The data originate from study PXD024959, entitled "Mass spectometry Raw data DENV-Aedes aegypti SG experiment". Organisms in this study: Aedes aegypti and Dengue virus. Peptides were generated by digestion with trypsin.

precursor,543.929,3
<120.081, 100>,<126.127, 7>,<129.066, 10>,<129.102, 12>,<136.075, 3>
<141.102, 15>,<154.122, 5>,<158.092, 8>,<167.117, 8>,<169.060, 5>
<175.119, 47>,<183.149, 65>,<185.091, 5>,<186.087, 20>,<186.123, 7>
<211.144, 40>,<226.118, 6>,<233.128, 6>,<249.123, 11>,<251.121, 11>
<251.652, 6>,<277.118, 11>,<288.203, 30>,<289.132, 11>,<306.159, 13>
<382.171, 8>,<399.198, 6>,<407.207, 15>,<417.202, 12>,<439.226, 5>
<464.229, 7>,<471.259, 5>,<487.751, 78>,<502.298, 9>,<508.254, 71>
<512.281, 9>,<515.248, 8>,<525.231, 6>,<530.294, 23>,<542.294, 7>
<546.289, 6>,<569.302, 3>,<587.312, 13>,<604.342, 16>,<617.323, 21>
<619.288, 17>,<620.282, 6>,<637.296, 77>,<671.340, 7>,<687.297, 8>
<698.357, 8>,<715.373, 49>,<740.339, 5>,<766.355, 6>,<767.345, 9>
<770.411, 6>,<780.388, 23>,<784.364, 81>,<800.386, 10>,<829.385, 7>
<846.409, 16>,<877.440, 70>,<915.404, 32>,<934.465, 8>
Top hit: [Carbamidomethyl]-KGSSIGQMFETTMR
ID confidence: 0.50
Also possible: K[Carbamidomethyl]GSSIGQMFETTMR (0.20); something unlisted (0.30)
Measured neutral mass: 1628.765 Da
Fragment matches (best match):
- 120.081: imm. F
- 158.092: y1-NH3
- 175.119: y1
- 186.087: int GQ
- 186.123: b1
- 226.118: b2-NH3
- 249.123: int FE-CO
- 277.118: int FE
- 289.132: y2-NH3
- 306.159: y2
- 399.198: b4-H2O
- 407.207: y3
- 502.298: a5
- 508.254: y4
- 512.281: b5-H2O
- 530.294: b5
- 569.302: b6-H2O
- 587.312: b6
- 619.288: y5-H2O
- 637.296: y5
- 715.373: b7
- 766.355: y6-H2O
- 767.345: y6-NH3
- 784.364: y6
- 829.385: b8-NH3
- 846.409: b8
- 915.404: y7